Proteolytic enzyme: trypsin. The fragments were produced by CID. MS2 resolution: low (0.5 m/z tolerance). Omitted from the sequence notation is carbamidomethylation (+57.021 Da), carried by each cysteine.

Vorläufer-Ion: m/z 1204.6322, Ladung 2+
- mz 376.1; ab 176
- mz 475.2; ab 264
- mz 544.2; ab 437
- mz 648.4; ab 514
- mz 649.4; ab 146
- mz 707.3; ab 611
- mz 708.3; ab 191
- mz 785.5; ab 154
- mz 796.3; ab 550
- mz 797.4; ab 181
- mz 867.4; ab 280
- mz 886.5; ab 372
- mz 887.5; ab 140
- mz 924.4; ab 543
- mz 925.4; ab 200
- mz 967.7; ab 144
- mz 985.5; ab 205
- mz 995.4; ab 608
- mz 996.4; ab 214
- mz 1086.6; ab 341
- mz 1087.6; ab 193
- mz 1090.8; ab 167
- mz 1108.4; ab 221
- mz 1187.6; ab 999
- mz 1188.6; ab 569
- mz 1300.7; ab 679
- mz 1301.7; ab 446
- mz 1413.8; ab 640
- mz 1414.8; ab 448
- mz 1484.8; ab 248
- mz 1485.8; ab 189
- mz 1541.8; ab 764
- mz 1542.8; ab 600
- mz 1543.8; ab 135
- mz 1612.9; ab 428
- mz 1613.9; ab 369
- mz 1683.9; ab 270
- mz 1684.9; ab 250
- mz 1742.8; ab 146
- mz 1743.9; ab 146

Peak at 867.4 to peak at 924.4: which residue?
The step is 57.0; glycine (G) has residue mass 57.0 and matches it.

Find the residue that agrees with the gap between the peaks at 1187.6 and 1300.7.
The step is 113.1; leucine or isoleucine (L/I) has residue mass 113.1 and matches it.

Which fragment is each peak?
ion	m/z
y6	648.4
y7 +H	785.5
y8 +T	886.5
y9 +V	985.5
y10 +T	1086.6
y11 +T	1187.6
y12 +I	1300.7
y13 +L	1413.8
y14 +A	1484.8
y15 +G	1541.8
y16 +A	1612.9
y17 +A	1683.9
y19(2+) +SY	967.7
y21(2+) +FV	1090.8
b3 +(+42.01)-ADF	376.1
b4 +V	475.2
b7 +SYA	796.3
b8 +A	867.4
b9 +G	924.4
b10 +A	995.4
b11 +L	1108.4
b5-H2O	544.2
b17-H2O	1742.8
b6-H2O or y13(2+)	707.3
y6 M+1	649.4
b7 M+1	797.4
y8 M+1	887.5
b9 M+1	925.4
b10 M+1	996.4
y10 M+1	1087.6
y11 M+1	1188.6
y12 M+1	1301.7
y13 M+1	1414.8
y14 M+1	1485.8
y15 M+1	1542.8
y16 M+1	1613.9
y17 M+1	1684.9
b17-H2O M+1	1743.9

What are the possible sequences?
(+42.01)-ADFVSYAAGALITTVTHPLGYAK (confident, 99%)

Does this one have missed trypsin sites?
Missed cleavages: none.

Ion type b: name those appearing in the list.
b3, b4, b7, b8, b9, b10 and b11.